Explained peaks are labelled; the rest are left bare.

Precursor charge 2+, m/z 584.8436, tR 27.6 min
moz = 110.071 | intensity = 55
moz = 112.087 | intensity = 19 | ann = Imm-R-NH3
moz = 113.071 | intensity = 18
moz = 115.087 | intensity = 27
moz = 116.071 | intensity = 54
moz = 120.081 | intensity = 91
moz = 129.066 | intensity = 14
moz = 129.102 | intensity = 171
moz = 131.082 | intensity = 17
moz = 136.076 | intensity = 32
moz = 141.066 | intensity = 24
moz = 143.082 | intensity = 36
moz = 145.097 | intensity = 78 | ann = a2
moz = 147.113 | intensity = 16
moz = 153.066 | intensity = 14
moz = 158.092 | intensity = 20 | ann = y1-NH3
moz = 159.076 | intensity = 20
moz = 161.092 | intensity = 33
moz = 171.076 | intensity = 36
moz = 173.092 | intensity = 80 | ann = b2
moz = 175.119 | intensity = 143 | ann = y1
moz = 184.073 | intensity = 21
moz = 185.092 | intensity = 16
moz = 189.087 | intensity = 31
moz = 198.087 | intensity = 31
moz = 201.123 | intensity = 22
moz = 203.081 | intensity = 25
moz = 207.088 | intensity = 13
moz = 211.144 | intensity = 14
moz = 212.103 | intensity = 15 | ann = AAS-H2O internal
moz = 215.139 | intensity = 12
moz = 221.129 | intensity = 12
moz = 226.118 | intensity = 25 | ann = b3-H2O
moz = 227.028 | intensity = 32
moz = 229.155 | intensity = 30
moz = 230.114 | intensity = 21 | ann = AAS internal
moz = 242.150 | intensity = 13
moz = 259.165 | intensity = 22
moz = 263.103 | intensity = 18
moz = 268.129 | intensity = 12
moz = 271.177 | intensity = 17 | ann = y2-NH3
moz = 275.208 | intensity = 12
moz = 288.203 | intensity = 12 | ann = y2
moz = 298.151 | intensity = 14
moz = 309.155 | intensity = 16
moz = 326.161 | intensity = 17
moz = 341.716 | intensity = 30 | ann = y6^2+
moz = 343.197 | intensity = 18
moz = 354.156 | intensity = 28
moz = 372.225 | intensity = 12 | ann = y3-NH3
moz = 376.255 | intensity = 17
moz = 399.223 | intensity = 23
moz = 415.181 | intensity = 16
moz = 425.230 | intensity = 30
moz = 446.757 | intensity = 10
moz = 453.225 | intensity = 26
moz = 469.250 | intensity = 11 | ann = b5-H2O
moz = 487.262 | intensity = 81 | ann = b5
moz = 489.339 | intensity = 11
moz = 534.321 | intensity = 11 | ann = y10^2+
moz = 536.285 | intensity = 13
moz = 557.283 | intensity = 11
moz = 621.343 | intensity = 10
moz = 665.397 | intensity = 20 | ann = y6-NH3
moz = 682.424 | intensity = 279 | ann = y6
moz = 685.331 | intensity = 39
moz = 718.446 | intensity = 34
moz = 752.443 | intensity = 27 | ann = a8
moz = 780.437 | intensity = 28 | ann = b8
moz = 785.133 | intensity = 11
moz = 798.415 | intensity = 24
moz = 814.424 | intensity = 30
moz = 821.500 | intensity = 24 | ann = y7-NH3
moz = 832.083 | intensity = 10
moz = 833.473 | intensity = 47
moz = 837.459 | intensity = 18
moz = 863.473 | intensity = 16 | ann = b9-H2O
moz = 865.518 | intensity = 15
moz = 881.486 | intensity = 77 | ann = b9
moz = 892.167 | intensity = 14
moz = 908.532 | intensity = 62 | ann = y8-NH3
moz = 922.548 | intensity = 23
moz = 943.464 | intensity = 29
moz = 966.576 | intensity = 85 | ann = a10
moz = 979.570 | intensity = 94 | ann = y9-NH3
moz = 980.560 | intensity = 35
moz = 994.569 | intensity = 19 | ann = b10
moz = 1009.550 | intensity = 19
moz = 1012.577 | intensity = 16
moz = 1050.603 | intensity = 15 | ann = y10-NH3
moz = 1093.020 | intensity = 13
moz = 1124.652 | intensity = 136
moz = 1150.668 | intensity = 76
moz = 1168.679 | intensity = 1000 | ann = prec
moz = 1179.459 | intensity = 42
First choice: TAASRPPVTLR, secure, 99%
Molecular formula: C50H89N17O15; Calculated monoisotopic mass: 1167.6724 Da; Mass error: +0.2 ppm; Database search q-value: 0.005; Neutral mass: 1167.673 Da; Order not fixed by the main ion series: A3-R5, P6-V8

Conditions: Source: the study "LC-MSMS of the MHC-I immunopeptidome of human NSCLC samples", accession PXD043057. Sample: Homo sapiens. Sample conditions: material: lung tumor tissue; clinical group: non-small cell lung carcinoma; extract: MHC class I immunoprecipitation (W6/32), eluted peptides. Protease treatment was omitted before the peptides were measured. Spectrometer: orbitrap.